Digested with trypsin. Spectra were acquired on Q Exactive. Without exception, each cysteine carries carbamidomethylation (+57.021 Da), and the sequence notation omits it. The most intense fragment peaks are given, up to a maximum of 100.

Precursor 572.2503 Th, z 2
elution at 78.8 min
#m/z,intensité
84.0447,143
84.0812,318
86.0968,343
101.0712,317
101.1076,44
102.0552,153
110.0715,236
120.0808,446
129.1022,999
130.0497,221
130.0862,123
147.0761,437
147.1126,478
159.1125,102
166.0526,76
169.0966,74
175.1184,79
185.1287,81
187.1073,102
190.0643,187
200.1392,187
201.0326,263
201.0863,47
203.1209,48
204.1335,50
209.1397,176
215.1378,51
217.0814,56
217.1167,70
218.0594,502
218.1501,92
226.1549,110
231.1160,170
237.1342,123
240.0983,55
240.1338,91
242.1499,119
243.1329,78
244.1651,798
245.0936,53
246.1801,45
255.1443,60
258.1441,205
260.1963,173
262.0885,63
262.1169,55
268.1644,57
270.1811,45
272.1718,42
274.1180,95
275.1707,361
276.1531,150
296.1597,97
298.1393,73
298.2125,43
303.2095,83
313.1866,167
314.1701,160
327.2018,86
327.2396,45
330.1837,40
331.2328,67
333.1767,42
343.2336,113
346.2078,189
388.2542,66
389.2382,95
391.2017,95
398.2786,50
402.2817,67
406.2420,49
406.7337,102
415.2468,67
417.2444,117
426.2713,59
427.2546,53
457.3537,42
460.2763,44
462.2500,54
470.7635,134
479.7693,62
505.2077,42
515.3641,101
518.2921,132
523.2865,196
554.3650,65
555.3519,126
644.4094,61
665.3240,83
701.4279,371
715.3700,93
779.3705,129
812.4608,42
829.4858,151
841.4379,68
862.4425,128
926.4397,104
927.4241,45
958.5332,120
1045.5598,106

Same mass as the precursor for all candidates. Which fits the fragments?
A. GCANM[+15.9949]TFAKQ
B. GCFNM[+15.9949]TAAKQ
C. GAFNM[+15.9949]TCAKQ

Pick B, GCFNM[+15.9949]TAAKQ. Matches (b and y ions) = 5 for A, 9 for B and 3 for C.

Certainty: confident
Peaks accounted for:
b2 218.0594
imm. F 120.0808
y1 147.0761
y2 275.1707
imm. K-NH3 84.0812
imm. Q 101.0712
y1-NH3 130.0497
y2-NH3 258.1441
y3 346.2078
a2 190.0643
imm. Q-NH3 84.0447
y5 518.2921
y7 779.3705
y8-CH4SO 862.4425
y4 417.2444
y8 926.4397
y7-CH4SO 715.3700
y6 665.3240
imm. K 101.1076
Likely co-fragmented peptide: VSEQGELVRK/2 at m/z 572.82, with y1 147.1126, b2 187.1073, y3 402.2817, y4 515.3641, y5 644.4094, y6 701.4279, y7 829.4858, y8 958.5332, y9 1045.5598